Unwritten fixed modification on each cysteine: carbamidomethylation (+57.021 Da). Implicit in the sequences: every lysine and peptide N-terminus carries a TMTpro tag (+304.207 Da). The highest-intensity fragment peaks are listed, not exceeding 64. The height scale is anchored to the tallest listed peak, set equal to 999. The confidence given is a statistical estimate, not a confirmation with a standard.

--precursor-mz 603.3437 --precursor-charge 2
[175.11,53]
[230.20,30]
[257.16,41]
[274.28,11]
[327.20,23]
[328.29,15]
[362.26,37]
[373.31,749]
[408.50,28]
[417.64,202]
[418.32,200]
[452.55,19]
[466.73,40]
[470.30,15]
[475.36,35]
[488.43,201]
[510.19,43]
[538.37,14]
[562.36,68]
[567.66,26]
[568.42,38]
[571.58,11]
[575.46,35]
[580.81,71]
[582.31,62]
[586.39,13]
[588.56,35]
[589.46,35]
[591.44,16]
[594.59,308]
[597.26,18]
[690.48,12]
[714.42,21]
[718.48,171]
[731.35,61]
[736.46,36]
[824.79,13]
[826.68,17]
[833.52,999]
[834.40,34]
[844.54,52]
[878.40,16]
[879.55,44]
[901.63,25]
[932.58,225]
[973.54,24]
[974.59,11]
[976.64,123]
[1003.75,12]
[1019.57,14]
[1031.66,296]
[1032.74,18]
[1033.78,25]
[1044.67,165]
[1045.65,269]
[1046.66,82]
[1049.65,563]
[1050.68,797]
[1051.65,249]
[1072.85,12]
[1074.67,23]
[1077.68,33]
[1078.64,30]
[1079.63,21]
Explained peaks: y1 +R (175.11), y2 +V (274.28), y3 +V (373.31), y4 +D (488.43), y6 +NE (731.35), y7 +L (844.54), b1 +G (362.26), b2 +L (475.36), b3 +N (589.46), b4 +E (718.48), b5 +D (833.52), b6 +V (932.58), b7 +V (1031.66), y2-NH3 (257.16), y6-NH3 (714.42), precursor-H2O^2 (594.59), b5 13C (834.40), b7 13C (1032.74)
Peptide call: GLNEDVVR [0.80] / GINEDVVR [0.20]
Precursor neutral mass: 1204.673 Da

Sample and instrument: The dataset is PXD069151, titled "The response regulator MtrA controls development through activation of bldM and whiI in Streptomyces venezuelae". organism=Streptomyces venezuelae. Enzyme: trypsin. Acquired on Orbitrap Eclipse with CID. Expect fragment mass errors of up to 0.5 m/z.